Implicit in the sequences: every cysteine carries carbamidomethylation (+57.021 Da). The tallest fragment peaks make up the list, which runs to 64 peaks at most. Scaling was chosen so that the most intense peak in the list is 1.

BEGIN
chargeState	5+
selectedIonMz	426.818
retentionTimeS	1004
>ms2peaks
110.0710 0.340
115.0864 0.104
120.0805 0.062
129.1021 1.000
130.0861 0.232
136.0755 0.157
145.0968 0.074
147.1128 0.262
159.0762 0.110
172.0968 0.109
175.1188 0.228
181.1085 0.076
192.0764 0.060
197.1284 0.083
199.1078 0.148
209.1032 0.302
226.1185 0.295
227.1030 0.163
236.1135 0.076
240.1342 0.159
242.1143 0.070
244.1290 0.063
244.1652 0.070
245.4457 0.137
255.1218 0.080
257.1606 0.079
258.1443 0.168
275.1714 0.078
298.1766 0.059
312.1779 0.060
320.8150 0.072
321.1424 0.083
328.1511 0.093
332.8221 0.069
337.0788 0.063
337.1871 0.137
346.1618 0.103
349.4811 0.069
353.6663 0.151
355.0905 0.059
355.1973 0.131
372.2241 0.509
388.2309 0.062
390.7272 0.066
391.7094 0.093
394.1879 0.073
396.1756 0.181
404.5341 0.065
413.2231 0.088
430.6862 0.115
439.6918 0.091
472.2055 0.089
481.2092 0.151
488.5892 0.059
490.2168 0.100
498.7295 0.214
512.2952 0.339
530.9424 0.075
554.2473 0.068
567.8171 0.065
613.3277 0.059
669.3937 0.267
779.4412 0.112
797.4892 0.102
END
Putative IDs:
1. AHHHGGHGSTQPEKPSLPQK (0.99)
Modified residues: none
Formula: C91H140N32O28
Intensity explained: 65%
Protein match: Rho GTPase-activating protein 32 (ARHGAP32, A7KAX9)
Protein positions: 1839-1858
Organism: Homo sapiens
Neutral mass: 2129.054 Da
Residues the ladder does not order: A1-H2, G6-H7, P12-E13, P15-L17
Annotated peaks: 110.0710 [immonium H], 129.1021 [y1-H2O], 130.0861 [y1-NH3], 147.1128 [y1], 181.1085 [a2], 199.1078 [PE-CO internal], 209.1032 [b2], 226.1185 [QP internal], 227.1030 [PE internal], 242.1143 [b4²⁺], 245.4457 [b7³⁺], 257.1606 [y2-H2O], 258.1443 [y2-NH3], 275.1714 [y2], 298.1766 [PSL internal], 328.1511 [b3-H2O], 346.1618 [b3], 355.1973 [y3-NH3], 372.2241 [y3], 396.1756 [b8²⁺], 430.6862 [b9-H2O²⁺], 439.6918 [b9²⁺], 481.2092 [b10-H2O²⁺], 490.2168 [b10²⁺], 512.2952 [y9²⁺], 530.9424 [y15³⁺], 554.2473 [b11²⁺], 567.8171 [y10-NH3²⁺], 669.3937 [y6], 797.4892 [y7]

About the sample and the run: Species of origin: Homo sapiens. Experimental condition: clinical group: histologically normal; time: adult; material: frontal cortex; extract: basic reversed-phase peptide fractionation; method: basic reversed-phase fractionation, LTQ Orbitrap Elite; fraction: 08. Peptides were produced with trypsin as the protease. Fragmented using HCD.